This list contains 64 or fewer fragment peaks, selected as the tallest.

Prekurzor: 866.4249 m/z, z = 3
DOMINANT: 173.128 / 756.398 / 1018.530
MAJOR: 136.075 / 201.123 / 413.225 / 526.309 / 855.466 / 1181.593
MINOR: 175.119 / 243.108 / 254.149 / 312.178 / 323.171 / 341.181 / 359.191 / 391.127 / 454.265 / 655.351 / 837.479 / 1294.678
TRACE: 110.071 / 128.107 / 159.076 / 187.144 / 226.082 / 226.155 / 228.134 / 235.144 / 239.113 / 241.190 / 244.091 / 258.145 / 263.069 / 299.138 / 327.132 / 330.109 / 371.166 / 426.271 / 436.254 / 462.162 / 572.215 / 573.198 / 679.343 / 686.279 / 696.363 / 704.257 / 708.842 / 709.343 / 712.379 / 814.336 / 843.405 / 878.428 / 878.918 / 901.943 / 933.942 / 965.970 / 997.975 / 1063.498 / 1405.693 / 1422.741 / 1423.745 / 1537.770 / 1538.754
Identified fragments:
110.07,imm(H)
136.08,imm(Y)
159.08,internal GT
173.13,a2
175.12,y1
201.12,b2
228.13,internal IN
239.11,internal TH
243.11,internal NQ
244.09,internal DQ
258.15,b3
263.07,internal M[Oxidation]D
299.14,internal YY-CO
312.18,y2
327.13,internal YY
341.18,b4-H2O
359.19,b4
371.17,internal NQQ
391.13,internal M[Oxidation]DQ
413.23,y3
454.27,b5-H2O
462.16,internal QAM[Oxidation]D
526.31,y4
655.35,y5
696.36,b7-H2O
756.40,y6
855.47,y7
878.43,y14 2+
933.94,y15-NH3 2+
997.98,y16-NH3 2+
1018.53,y8
1063.50,y17 2+
1181.59,y9
1294.68,y10
1422.74,y11
1423.75,y11 isotope
1537.77,y12
Rank 1: SIGTINQQAM[Oxidation]DQLYYVTELTHR - 0.99
Modifications: oxidation on M10
Precursor mass error: -2.4 ppm
Intensity explained: 81%
Backbone bonds with an ion: 17 of 21
Protein match: Guanylate-binding protein 1 (GBP1, P32455)
Position in protein: 130-151
Taxon: Homo sapiens

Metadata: In terms of species, the sample is from Homo sapiens. The method of fragmentation was HCD.